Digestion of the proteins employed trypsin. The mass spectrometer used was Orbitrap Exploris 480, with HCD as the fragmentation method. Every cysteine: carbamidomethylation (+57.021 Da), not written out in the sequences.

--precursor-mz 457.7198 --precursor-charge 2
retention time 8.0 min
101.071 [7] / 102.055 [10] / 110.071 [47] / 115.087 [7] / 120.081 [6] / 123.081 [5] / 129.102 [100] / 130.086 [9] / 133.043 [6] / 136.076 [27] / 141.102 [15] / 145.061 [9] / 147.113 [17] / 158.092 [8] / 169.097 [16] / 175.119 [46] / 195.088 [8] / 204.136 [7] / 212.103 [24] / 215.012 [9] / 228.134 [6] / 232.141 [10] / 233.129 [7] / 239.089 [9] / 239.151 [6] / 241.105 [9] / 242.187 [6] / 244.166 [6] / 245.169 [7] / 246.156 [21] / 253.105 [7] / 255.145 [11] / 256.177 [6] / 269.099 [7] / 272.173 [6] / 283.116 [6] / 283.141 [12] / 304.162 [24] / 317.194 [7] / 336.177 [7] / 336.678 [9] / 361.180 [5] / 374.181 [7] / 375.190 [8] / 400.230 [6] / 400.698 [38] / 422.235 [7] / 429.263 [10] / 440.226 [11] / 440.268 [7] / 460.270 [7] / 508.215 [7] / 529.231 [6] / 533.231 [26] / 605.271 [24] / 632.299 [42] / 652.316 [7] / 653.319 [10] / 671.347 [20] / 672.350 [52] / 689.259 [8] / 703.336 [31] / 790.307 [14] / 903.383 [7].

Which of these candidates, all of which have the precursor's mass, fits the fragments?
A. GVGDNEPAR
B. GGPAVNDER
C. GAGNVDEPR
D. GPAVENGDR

B

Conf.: 0.99
Fragment annotation: 102.055: immonium E; 158.092: y1-NH3; 175.119: y1; 212.103: b3; 255.145: a4; 283.141: b4; 304.162: y2; 400.698: y7^2+; 533.231: y4; 632.299: y5; 703.336: y6